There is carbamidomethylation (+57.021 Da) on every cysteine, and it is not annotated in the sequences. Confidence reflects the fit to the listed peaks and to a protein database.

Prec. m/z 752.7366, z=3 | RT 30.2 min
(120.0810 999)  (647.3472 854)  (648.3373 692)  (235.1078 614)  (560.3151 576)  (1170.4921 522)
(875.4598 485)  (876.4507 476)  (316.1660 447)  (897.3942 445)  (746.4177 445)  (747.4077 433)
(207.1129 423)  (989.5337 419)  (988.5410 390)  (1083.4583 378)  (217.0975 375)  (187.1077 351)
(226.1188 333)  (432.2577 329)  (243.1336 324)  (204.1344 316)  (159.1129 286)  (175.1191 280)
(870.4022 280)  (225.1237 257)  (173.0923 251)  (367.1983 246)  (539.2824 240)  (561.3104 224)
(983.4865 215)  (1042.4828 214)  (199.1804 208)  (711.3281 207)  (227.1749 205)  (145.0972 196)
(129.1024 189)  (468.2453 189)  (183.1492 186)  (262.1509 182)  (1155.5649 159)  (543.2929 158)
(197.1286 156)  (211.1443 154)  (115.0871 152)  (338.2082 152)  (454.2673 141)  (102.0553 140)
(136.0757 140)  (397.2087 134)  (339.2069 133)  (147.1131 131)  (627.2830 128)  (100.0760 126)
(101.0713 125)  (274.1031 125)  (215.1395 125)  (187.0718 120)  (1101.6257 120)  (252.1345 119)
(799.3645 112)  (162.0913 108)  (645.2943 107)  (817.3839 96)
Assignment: ATPLADM(ox)TPQLLLEVSQGLSR [0.99]
Modified residues: oxidation on M7; Theoretical neutral mass: 2255.1831 Da; Error: +2.1 ppm; Intensity explained: 31%; From protein: Talin rod domain-containing protein 1 (TLNRD1, Q9H1K6); Protein positions: 169-189; Species: Homo sapiens; Order taken from the database: A1-T2, P3-A5, D6-T8, P9-Q10, G18-L19
Assigned peaks: 647.35 y6 | 560.32 y5 | 875.46 y8 | 746.42 y7 | 988.54 y9 | 432.26 y4 | 175.12 y1 | 173.09 b2 | 1042.48 b10 | 145.10 a2 | 262.15 y2 | 1155.56 b11 | 543.29 y5-NH3 | 454.27 b5 | 102.06 imm E | 397.21 int PLAD | 101.07 imm Q | 1101.63 y10 | 252.13 b3-H2O | 799.36 b8-H2O | 645.29 int PLADM(ox)T | 817.38 b8

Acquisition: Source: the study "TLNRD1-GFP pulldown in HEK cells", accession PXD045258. The material is from Homo sapiens. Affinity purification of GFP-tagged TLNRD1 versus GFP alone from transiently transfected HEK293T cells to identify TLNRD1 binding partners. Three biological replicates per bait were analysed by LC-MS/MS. Recorded for this sample: strain: HEK293T; material: cell lysate; genotype: transient expression of GFP-TLNRD1; treatment: GFP-TLNRD1 bait; medium: DMEM with 10% fetal bovine serum; extract: GFP-Trap pulldown. Peptides were produced with trypsin as the protease. Precursors were fragmented using HCD; instrument: Orbitrap Fusion Lumos.